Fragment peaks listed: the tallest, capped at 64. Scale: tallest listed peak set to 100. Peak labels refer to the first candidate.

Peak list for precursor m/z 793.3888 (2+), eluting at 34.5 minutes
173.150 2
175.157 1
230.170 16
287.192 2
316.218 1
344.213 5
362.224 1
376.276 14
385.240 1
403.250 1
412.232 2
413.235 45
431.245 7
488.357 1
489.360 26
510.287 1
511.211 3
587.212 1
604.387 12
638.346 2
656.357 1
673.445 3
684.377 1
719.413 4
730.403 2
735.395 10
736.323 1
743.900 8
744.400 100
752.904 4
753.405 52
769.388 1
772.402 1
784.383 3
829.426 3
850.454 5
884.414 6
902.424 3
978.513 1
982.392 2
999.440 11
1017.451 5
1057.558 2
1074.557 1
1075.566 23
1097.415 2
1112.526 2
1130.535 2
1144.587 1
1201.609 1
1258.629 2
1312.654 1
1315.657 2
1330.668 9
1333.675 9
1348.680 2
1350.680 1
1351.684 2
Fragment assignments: 376.28 -> y(1), 489.36 -> y(2), 604.39 -> y(3), 719.41 -> y(4), 850.45 -> y(5), 978.51 -> y(6), 1075.57 -> y(7), 287.19 -> b(1), 344.21 -> b(2), 511.21 -> b(3), 736.32 -> b(5), 982.39 -> b(7), 1097.42 -> b(8), 1057.56 -> y(7)-H2O, 1144.59 -> y(8)-H3PO4, 1201.61 -> y(9)-H3PO4, 413.24 -> b(3)-H3PO4, 510.29 -> b(4)-H3PO4, 638.35 -> b(5)-H3PO4, 769.39 -> b(6)-H3PO4, 884.41 -> b(7)-H3PO4, 999.44 -> b(8)-H3PO4, 1112.53 -> b(9)-H3PO4, 316.22 -> a(2), 744.40 -> p-H3PO4++, 784.38 -> p-H2O++, 587.21 -> internal-PQMDD, 230.17 -> tag ion
Sequence: (tmt)-GGS(ph)PQMDDIK(tmt) (confidence 99%)
Modified residues: a TMT 6/10/11-plex tag on the N-terminus, phosphorylation on S3 and a TMT 6/10/11-plex tag on K10
Error: +0.4 ppm
Matched intensity: 68%
Cleavages seen: 9 of 9
Source protein: Translation initiation factor eIF2B subunit epsilon (EIF2B5, Q13144)
Residues: 542-551
Organism: Homo sapiens

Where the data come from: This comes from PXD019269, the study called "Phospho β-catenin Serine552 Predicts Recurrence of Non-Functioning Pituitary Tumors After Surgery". Taxonomy: Homo sapiens. Conditions of this sample: material: pituitary tumour tissue; clinical group: non-functioning pituitary tumour; extract: TiO2 phosphopeptide enrichment; tmt channels: non-invasive/non-recurrent (126), invasive (127, 129), recurrent (130); fraction: bRPLC fraction 8. The protein sample was treated with trypsin for digestion. Acquisition details: instrument LTQ Orbitrap, fragmentation HCD.